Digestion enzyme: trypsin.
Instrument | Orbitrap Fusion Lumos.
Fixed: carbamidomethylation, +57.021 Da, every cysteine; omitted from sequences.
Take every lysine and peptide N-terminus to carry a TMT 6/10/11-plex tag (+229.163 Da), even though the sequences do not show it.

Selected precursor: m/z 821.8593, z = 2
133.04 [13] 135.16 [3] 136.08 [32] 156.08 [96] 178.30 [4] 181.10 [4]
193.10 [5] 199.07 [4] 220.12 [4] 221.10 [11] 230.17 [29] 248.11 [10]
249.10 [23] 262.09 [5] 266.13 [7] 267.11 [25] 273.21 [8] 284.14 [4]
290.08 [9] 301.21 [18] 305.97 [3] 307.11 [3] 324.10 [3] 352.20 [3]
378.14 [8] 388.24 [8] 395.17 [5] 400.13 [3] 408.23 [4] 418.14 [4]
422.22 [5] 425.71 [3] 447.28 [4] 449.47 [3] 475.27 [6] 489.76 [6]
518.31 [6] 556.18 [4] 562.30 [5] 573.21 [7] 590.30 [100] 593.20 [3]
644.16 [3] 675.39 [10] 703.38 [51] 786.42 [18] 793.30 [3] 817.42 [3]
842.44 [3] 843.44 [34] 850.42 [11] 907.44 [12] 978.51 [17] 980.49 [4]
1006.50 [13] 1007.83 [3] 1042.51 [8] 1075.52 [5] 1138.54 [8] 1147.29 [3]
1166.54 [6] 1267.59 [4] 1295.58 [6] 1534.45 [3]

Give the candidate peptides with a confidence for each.
1) ASSDLM(+15.99)GYCEQH (confidence 99%)

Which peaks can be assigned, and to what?
156.08 -> y1, 284.14 -> y2, 573.21 -> y4, 793.30 -> y6, 301.21 -> b1, 388.24 -> b2, 475.27 -> b3, 590.30 -> b4, 703.38 -> b5, 850.42 -> b6, 907.44 -> b7, 266.13 -> y2-H2O, 267.11 -> y2-NH3, 395.17 -> y3-H2O, 556.18 -> y4-NH3, 786.42 -> b6-CH4SO, 843.44 -> b7-CH4SO, 1006.50 -> b8-CH4SO, 1166.54 -> b9-CH4SO, 1295.58 -> b10-CH4SO, 273.21 -> a1, 447.28 -> a3, 562.30 -> a4, 675.39 -> a5, 262.09 -> internal CE-CO, 290.08 -> internal CE, 324.10 -> internal YC, 400.13 -> internal CEQ-H2O, 418.14 -> internal CEQ, 133.04 -> imm. C(cam), 136.08 -> imm. Y, 230.17 -> whole tag

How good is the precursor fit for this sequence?
The mass error is +4.5 ppm, as the calculated m/z is 821.8556.

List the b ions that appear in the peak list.
b1, b2, b3, b4, b5, b6 and b7.